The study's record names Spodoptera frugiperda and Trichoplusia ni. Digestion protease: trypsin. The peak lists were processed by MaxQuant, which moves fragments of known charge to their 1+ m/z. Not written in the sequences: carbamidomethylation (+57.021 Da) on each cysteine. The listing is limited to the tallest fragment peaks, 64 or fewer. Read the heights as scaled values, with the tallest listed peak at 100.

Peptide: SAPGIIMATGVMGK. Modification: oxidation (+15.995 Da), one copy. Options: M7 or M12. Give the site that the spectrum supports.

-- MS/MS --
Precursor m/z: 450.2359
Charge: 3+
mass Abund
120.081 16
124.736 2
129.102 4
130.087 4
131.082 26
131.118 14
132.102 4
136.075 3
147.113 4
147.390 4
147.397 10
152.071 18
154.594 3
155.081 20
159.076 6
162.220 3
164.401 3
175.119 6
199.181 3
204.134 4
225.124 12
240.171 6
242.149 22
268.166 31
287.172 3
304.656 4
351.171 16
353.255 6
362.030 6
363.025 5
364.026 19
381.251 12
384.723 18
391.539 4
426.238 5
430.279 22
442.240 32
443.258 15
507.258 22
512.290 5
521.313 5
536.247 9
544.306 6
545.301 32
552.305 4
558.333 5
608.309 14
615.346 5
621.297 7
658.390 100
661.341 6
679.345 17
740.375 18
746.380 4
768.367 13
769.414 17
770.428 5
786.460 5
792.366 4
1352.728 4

Localized to M12: SAPGIIMATGVM(ox)GK. The modification must be on M12, not on M7, to fit y3 at 351.171, y5 at 507.258 and y7 at 679.345.

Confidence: 0.99
Peak assignments: 129.102 y1-H2O, 130.087 y1-NH3, 131.082 a2, 147.113 y1, 159.076 b2, 204.134 y2, 287.172 y3-CH4SO, 304.656 y6++, 351.171 y3, 426.238 b5, 443.258 y5-CH4SO, 507.258 y5, 521.313 b6-H2O, 544.306 y6-CH4SO, 608.309 y6, 615.346 y7-CH4SO, 661.341 y7-H2O, 679.345 y7, 792.366 y8-H2O